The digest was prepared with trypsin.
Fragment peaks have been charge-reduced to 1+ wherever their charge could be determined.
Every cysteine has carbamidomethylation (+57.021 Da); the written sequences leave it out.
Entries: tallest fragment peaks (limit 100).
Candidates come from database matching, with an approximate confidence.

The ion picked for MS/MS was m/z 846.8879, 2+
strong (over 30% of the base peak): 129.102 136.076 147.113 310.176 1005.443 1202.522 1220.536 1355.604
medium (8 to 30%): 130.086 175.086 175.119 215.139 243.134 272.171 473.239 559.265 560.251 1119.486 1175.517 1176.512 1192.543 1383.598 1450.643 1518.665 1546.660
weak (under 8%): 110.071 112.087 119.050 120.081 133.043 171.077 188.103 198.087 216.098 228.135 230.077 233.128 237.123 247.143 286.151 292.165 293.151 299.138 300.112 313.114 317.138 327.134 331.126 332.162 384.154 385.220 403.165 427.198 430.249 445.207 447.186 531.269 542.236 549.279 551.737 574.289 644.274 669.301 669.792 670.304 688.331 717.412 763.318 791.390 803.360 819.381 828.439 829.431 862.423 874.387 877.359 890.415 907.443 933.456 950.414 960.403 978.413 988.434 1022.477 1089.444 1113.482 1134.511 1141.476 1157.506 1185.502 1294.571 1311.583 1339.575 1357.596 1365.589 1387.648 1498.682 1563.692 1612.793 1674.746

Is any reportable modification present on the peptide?
None.

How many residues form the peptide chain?
13 amino acid residues.

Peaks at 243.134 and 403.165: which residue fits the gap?
The separation is 160.031, consistent with cysteine (C) with carbamidomethylation at residue mass 160.031.

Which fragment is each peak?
{"y1": 147.113, "y2": 310.176, "y3": 473.239, "y4": 574.289, "y5": 688.331, "y6": 803.360, "y7": 874.387, "y9": 1134.511, "y11": 1450.643, "b2": 243.134, "b3": 403.165, "b4": 559.265, "b6": 819.381, "b7": 890.415, "b8": 1005.443, "b9": 1119.486, "b9^2": 560.251, "b10": 1220.536, "b11": 1383.598, "b12": 1546.660, "y1-18": 129.102, "y1-17": 130.086, "y2-18": 292.165, "y2-17": 293.151, "b4-17": 542.236, "b9-17^2": 551.737, "b10-18": 1202.522, "b11-18": 1365.589, "a2": 215.139, "a4": 531.269, "a6": 791.390, "a7": 862.423, "a10": 1192.543, "a11": 1355.604, "a12": 1518.665, "internal-NT-28": 188.103, "internal-NT-18": 198.087, "internal-NT": 216.098, "internal-DN": 230.077, "internal-YY-28": 299.138, "internal-DNT-18": 313.114, "internal-CR": 317.138, "internal-YY": 327.134, "internal-DNT": 331.126, "internal-PYA": 332.162, "internal-PYAD": 447.186, "immonium R-17": 112.087, "immonium C(cam)": 133.043, "immonium Y": 136.076}

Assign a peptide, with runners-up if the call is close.
LECRPYADNTYYK
ID confidence: 99%
Alternative assignments: none close

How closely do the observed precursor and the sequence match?
Calculated m/z 846.8880 implies an error of -0.1 ppm.

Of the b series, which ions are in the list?
b2, b3, b4, b6, b7, b8, b9, b10, b11 and b12.

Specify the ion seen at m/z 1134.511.
The signal at m/z 1134.511 corresponds to y9, namely the last 9 residues (PYADNTYYK), charge 1+.